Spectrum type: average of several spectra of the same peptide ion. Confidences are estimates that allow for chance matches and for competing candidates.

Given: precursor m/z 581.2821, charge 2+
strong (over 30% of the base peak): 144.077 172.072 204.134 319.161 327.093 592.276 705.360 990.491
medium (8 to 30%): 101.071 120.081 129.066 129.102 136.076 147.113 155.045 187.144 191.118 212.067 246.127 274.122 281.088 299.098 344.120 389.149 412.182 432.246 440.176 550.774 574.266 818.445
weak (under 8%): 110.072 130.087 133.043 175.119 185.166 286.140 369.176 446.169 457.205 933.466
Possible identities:
* (carb)-QGDLIC(cam)LDGK (confidence 99%)
PTMs: carbamylation on the N-terminus and carbamidomethylation on C6
Chemical formula: C47H80N14O18S
Intensity explained: 81%
Backbone bonds with an ion: 9 of 9
From protein: Succinate--CoA ligase [ADP-forming] subunit beta (sucC, P0A836)
Location: 206-215
Taxon: Escherichia coli
Marked peaks: y1 at 147.11 | y2 at 204.13 | y3 at 319.16 | y4 at 432.25 | y5 at 592.28 | y6 at 705.36 | y7 at 818.45 | y8 at 933.47 | y9 at 990.49 | b1 at 172.07 | b3 at 344.12 | b4 at 457.21 | y1-H2O at 129.10 | y1-NH3 at 130.09 | y5-H2O at 574.27 | b2-NH3 at 212.07 | b3-NH3 at 327.09 | b4-NH3 at 440.18 | a1 at 144.08 | int. IC(cam)-CO at 246.13 | int. IC(cam) at 274.12 | int. GDL at 286.14 | int. C(cam)LD at 389.15 | int. C(cam)LDG at 446.17 | Imm-Q at 101.07 | Imm-C(cam) at 133.04

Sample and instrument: Sample species: Escherichia coli. Fragmentation = HCD.